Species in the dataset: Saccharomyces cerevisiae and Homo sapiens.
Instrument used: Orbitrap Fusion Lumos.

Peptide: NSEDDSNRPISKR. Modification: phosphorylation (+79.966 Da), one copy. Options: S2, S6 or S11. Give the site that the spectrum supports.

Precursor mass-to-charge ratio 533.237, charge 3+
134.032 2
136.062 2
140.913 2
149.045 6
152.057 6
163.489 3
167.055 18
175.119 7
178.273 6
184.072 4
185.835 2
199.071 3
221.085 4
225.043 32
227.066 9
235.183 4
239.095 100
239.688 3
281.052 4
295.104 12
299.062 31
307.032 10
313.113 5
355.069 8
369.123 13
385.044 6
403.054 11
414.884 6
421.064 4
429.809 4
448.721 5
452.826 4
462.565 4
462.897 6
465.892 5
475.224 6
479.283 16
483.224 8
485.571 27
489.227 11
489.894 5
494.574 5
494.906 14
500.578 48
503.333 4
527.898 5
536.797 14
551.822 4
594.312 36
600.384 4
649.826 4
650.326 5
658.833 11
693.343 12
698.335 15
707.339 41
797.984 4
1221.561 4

Evidence: y8++ at 479.283, y9++ at 536.797 and y10++ at 594.312. Fits S2. Does not fit S6. y8++ at 479.283, y9++ at 536.797 and y10++ at 594.312: consistent with S2, not with S11. The site is S2: NS[+79.9663]EDDSNRPISKR.

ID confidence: 99%
Assigned peaks: 175.119: y1, 503.333: y4, 600.384: y5, 479.283: y8++, 536.797: y9++, 594.312: y10++, 658.833: y11++, 649.826: y11-H2O++, 650.326: y11-NH3++, 693.343: y12-H3PO4++, 184.072: b2-H3PO4, 313.113: b3-H3PO4, 500.578: precursor-H3PO4+++